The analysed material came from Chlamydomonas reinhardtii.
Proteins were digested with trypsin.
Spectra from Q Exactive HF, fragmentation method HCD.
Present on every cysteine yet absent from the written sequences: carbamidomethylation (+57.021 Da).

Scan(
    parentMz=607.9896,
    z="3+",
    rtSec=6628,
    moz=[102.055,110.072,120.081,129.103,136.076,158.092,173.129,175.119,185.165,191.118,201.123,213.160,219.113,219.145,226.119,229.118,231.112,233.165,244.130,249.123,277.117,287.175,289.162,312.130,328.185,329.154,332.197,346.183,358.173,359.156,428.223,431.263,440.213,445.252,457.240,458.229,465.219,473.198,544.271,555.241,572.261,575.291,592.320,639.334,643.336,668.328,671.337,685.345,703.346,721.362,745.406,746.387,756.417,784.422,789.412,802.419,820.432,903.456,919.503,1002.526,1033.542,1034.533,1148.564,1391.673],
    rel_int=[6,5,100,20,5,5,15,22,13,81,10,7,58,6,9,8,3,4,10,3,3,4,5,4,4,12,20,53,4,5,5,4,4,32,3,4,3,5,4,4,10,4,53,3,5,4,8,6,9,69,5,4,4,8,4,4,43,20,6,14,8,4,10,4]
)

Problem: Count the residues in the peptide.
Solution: It has 16 residues.

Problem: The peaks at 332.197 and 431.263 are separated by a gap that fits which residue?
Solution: Difference 99.066, in line with valine (V) (residue mass 99.068).

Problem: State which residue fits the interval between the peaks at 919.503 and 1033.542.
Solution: The spacing of 114.039 matches asparagine (N), whose residue mass is 114.043.

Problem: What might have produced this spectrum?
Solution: AFLVDKDNVVEFVGNR (prob. 0.99)

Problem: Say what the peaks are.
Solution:
immonium F	120.081
a2	191.118
y6	721.362
b2	219.113
y5	592.320
y3	346.183
y7	820.432
y4	445.252
y1	175.119
b3	332.197
b8	903.456
b9	1002.526
internal-LV-CO	185.165
y3-NH3	329.154
y10	1148.564
internal-DK	244.130
internal-VE-CO	201.123
y6-H2O	703.346
internal-VE	229.118
y9	1033.542
internal-LV	213.160
y8	919.503
immonium E	102.055
y1-NH3	158.092
y2	289.162
y4-NH3	428.223
internal-DKDN	473.198
internal-DKD	359.156
y14^2	802.419
b4	431.263
internal-KDN	358.173
internal-LVD	328.185
b7	789.412
y5-NH3	575.291
internal-KDNV	457.240
internal-EF-CO	249.123
internal-EF	277.117